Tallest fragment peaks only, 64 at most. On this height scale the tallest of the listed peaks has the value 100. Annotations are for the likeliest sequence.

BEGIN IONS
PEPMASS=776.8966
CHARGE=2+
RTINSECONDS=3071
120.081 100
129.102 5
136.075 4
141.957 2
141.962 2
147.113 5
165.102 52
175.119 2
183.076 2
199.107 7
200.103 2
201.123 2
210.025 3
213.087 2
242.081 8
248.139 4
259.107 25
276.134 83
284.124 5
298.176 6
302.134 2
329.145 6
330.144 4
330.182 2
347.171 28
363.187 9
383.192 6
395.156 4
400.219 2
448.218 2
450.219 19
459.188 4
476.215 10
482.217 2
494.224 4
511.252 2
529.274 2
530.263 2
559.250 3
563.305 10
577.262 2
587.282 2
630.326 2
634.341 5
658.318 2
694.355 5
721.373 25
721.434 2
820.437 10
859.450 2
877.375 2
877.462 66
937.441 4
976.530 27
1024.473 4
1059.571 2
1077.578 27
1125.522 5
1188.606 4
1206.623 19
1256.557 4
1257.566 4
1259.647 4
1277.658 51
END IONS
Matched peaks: y1 147.11 | y3 363.19 | y4 450.22 | y5 563.31 | y6 634.34 | y7 721.37 | y8 820.44 | y9 877.46 | y10 976.53 | y11 1077.58 | y12 1206.62 | b2 276.13 | b3 347.17 | b4 476.22 | b5 577.26 | y1-H2O 129.10 | y9-H2O 859.45 | y11-H2O 1059.57 | y12-H2O 1188.61 | y13-H2O++ 630.33 | y14-H2O++ 694.36 | b2-NH3 259.11 | b3-NH3 330.14 | b4-NH3 459.19 | b5-H2O 559.25 | b6-H2O 658.32 | a2 248.14 | a4 448.22 | internal-QA 200.10 | internal-TV 201.12 | internal-AET-H2O 284.12 | internal-AET 302.13 | internal-QAE 329.15 | immonium F 120.08
Sequence: FQAETVGVSALSSEK - 0.99
Modifications: none | Elemental formula: C67H109N17O25 | Error: +0.4 ppm | Bonds covered: 12 of 14 | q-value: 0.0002 | Species: Porites lobata | Stretches of unproven order: F1-Q2, S13-E14

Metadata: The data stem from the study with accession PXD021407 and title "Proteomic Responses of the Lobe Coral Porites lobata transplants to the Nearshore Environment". Organism: Porites lobata. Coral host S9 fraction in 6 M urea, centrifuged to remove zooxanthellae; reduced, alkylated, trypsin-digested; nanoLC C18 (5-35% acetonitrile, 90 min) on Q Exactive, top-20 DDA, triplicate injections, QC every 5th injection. Sample conditions: material: coral fragment; extract: host S9 post-mitochondrial protein fraction, tryptic digest. Digestion protease: trypsin. The peptide ions were fragmented by HCD; the mass spectrometer was Q Exactive.